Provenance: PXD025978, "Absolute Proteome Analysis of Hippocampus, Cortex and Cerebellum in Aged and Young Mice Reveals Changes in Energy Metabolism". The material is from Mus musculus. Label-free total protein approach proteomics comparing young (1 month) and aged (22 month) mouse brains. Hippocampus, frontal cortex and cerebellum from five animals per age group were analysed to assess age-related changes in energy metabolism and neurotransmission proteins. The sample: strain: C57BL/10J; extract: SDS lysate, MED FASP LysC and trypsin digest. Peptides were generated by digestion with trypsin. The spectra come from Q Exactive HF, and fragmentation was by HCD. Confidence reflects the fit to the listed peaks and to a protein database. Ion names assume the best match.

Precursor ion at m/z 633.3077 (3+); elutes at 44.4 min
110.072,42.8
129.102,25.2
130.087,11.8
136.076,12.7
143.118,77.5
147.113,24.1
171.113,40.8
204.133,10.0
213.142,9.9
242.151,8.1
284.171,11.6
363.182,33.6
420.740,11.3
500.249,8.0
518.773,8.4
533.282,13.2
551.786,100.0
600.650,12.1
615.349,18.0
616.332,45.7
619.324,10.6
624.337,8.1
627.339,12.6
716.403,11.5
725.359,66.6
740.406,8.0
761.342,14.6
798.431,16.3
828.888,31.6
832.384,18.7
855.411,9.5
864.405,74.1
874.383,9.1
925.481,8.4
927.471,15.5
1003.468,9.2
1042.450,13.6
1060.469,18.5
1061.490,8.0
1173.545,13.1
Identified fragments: 147.113 (y1 +K); 284.171 (y2 +H); 500.249 (y4 +SE); 725.359 (y6 +PQ); 363.182 (y6^2); 925.481 (y8 +SL); 828.888 (y14^2); 864.405 (y15^2 +A); 171.113 (b2 +GL); 242.151 (b3 +A); 874.383 (b8); 1060.469 (b10 +VS); 1173.545 (b11 +L); 129.102 (y1-H2O); 130.087 (y1-NH3); 855.411 (y15-H2O^2); 1042.450 (b10-H2O); 143.118 (a2); 110.072 (Imm-H)
Sequences that fit:
- GLACEERDVSLPQSEHK (0.99)
PTMs: none; Molecular formula: C78H128N24O29S; Calculated monoisotopic mass: 1896.9000 Da; Cleavages seen: 9 of 16; From protein: Ganglioside-induced differentiation-associated protein 1-like 1 (Gdap1l1, Q8VE33); Residues: 72-88; Species: Mus musculus; Measured neutral mass: 1896.901 Da